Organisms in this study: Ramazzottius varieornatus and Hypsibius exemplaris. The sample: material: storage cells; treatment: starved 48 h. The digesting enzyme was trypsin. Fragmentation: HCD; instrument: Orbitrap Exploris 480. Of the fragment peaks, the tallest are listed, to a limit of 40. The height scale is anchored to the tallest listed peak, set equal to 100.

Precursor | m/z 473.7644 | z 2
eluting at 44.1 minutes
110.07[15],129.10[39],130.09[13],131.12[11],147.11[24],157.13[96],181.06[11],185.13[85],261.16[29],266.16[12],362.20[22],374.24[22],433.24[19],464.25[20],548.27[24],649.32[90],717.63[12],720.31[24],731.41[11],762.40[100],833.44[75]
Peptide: LALTDATNK (prob. 0.99)
Mods: none
Formula: C40H71N11O15
Precursor mass error: +1.2 ppm
Backbone bonds with an ion: 8 of 8
Taxon: Hypsibius exemplaris
Order not fixed by the main ion series: none
Peak identities: 129.10 is y1-H2O, 130.09 is y1-NH3, 147.11 is y1, 157.13 is a2, 185.13 is b2, 261.16 is y2, 362.20 is y3, 433.24 is y4, 548.27 is y5, 649.32 is y6, 762.40 is y7, 833.44 is y8